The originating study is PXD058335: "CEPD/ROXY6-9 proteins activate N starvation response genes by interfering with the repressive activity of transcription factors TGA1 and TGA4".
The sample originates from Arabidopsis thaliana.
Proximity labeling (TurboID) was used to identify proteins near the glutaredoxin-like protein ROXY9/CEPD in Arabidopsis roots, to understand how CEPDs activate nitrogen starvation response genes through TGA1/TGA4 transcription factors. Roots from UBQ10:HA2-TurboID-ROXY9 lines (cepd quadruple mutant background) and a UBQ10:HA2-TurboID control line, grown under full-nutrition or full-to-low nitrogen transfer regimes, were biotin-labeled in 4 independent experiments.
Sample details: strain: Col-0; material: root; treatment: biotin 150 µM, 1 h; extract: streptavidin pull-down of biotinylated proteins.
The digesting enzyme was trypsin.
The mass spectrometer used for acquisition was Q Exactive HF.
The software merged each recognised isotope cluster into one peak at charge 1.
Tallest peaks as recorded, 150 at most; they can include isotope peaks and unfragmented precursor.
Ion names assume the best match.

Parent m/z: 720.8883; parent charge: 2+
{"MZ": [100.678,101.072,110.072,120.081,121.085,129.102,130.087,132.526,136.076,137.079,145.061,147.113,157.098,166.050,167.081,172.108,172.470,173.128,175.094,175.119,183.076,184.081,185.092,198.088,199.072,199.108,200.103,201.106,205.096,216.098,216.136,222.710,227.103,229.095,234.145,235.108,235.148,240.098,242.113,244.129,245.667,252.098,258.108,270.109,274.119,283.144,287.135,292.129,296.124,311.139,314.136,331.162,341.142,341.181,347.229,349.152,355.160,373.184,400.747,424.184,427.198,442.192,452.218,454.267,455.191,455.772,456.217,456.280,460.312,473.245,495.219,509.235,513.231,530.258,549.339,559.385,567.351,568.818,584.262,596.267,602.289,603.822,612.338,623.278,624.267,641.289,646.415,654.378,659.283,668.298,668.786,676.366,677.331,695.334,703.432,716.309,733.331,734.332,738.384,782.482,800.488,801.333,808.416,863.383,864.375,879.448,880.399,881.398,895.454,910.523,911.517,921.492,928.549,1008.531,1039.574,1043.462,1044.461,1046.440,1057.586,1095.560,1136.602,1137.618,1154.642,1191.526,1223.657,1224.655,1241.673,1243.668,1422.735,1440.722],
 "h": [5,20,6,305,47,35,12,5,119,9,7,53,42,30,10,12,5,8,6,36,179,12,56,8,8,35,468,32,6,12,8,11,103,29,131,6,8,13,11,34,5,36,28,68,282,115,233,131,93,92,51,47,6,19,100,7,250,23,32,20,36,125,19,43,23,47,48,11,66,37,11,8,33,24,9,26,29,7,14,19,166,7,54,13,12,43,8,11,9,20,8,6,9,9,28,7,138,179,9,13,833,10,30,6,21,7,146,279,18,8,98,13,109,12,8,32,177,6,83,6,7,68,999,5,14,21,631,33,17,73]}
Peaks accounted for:
y1: 147.113
y2: 234.145
y3: 347.229
y4: 460.312
y5: 559.385
y6: 646.415
y7: 703.432
y8: 800.488
y8^2+: 400.747
y9: 928.549
y10: 1057.586
y11: 1154.642
y12: 1241.673
b2: 200.103
b3: 287.135
b5: 513.231
b6: 641.289
y1-H2O: 129.102
y1-NH3: 130.087
y2-H2O: 216.136
y8-H2O: 782.482
y9-NH3: 911.517
y9-H2O^2+: 455.772
y10-H2O: 1039.574
y11-NH3: 1137.618
y11-H2O^2+: 568.818
y12-H2O: 1223.657
y12-NH3: 1224.655
y12-H2O^2+: 612.338
y13-H2O^2+: 676.366
b2-NH3: 183.076
b3-NH3: 270.109
b5-H2O: 495.219
b6-H2O: 623.278
b6-NH3: 624.267
a2: 172.108
internal-GS: 145.061
internal-SP-CO: 157.098
internal-SP-H2O: 167.081
internal-SP: 185.092
internal-QS-H2O: 198.088
internal-PE-CO: 199.108
internal-QS: 216.098
internal-PE: 227.103
internal-EQ-H2O: 240.098
internal-PGS: 242.113
internal-GSV: 244.129
internal-EQ: 258.108
internal-SPE-H2O: 296.124
internal-SPE: 314.136
internal-PGSV: 341.181
internal-PEQ: 355.160
internal-QSPE: 442.192
internal-PGSVI: 454.267
internal-PEQPG: 509.235
internal-PGSVIL: 567.351
internal-PEQPGS: 596.267
imm(Q): 101.072
b2-NH3 M+1: 184.081
b2 M+1: 201.106
y2 M+1: 235.148
Sequence: AQSPEQPGSVILSK
Posterior probability: 99%
Modified residues: none; Mass error: +0.0 ppm; Intensity explained: 64%; Bonds covered: 12 of 13; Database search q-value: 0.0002; Order not shown by the fragments: A1-Q2